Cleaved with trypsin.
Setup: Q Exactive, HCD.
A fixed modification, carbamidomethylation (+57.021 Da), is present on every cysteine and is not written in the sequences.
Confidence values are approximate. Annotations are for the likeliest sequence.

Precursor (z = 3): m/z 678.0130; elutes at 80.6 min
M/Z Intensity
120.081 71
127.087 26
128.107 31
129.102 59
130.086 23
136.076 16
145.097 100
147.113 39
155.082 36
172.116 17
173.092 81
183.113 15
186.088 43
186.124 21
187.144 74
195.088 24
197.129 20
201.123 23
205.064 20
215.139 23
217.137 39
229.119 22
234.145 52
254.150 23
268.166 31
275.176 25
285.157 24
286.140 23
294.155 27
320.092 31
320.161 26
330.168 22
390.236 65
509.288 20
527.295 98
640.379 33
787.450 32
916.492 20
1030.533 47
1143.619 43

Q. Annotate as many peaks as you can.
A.
y1 +K 147.11
y2 +S 234.15
y4 +GV 390.24
y5 +H 527.30
y6 +L 640.38
y7 +F 787.45
y8 +E 916.49
y9 +N 1030.53
y10 +L 1143.62
b2 +AT 173.09
y1-H2O 129.10
y1-NH3 130.09
y5-H2O 509.29
b2-H2O 155.08
b3-H2O 268.17
a2 145.10
internal AN 186.09
internal TL-CO 187.14
internal HG 195.09
internal TL-H2O 197.13
internal LD-CO 201.12
internal GM[Oxidation] 205.06
internal TL 215.14
internal LD 229.12
internal ANV 285.16
internal LDG 286.14
internal HGV 294.16
internal DGM[Oxidation] 320.09
internal TLD 330.17
imm(F) 120.08

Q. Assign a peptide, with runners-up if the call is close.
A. ATLDGM[Oxidation]ANVLNEFLHGVSK
P(correct): 0.99

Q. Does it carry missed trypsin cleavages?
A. The peptide contains none.

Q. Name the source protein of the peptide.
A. Cytoplasmic filament protein A (cfpA, Q73PF7), residues 564 to 582.